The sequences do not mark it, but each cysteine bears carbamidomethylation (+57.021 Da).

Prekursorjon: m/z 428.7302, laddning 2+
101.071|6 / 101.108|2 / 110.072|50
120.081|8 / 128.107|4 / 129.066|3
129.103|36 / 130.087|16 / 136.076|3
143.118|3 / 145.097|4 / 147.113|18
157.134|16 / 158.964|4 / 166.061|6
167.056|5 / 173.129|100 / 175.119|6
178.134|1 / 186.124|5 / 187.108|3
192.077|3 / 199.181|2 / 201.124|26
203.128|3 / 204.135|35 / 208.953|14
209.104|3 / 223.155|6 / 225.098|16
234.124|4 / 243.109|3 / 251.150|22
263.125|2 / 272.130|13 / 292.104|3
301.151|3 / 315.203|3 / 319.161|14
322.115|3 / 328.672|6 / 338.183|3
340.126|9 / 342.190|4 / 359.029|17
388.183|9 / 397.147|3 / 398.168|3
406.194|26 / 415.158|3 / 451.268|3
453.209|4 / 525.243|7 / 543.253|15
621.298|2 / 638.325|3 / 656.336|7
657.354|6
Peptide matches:
- SLIHSDGK	0.99
Mods: none
Chemical formula: C36H61N11O13
Monoisotopic mass: 855.4450 Da
Matched intensity: 77%
Bond coverage: 6 of 7
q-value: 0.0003
Measured neutral mass: 855.446 Da
Order taken from the database: S1-L2
Matched peaks: immonium K (101.11); immonium H (110.07); y1-H2O (129.10); y1-NH3 (130.09); y1 (147.11); a2 (173.13); y2-H2O (186.12); y2-NH3 (187.11); b2 (201.12); y2 (204.14); internal-IH-CO (223.16); internal-HS (225.10); internal-IH (251.15); y5-H2O²⁺ (263.13); y5²⁺ (272.13); y3-H2O (301.15); y3 (319.16); internal-HSD-H2O (322.12); y6²⁺ (328.67); internal-IHS (338.18); internal-HSD (340.13); y4-H2O (388.18); internal-HSDG (397.15); y4 (406.19); b4 (451.27); internal-IHSD (453.21); y5-H2O (525.24); y5 (543.25); y6-H2O (638.33); y6 (656.34)

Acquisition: Sample source (organism): Rattus norvegicus. Scent marks, urine or clitoral gland extracts diluted in 25 mM ammonium bicarbonate, in-solution trypsin digestion; nanoLC C18 (50 cm) 3-40% acetonitrile gradient, Q Exactive or Q Exactive HF, DDA top-10 HCD, label-free quantification. The sample: method: nanoLC-MS/MS, data-dependent acquisition, label-free. The proteins underwent trypsin digestion.